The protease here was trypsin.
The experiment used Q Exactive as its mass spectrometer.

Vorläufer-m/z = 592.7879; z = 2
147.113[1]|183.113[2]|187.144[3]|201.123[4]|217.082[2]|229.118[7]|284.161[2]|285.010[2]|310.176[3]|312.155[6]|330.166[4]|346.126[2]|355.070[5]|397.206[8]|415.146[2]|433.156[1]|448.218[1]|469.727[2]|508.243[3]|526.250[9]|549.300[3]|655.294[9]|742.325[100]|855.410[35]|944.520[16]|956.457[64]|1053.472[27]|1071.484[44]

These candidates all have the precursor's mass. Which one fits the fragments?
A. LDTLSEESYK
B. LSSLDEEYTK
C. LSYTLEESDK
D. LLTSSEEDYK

Result: A, LDTLSEESYK.

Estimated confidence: 99%
Peak assignments: 147.113 y1, 310.176 y2, 397.206 y3, 526.250 y4, 655.294 y5, 742.325 y6, 855.410 y7, 956.457 y8, 1071.484 y9, 229.118 b2, 330.166 b3, 508.243 y4-H2O, 469.727 y8-H2O^2, 1053.472 y9-H2O, 312.155 b3-H2O, 201.123 a2, 217.082 DT internal, 346.126 SEE internal, 433.156 SEES internal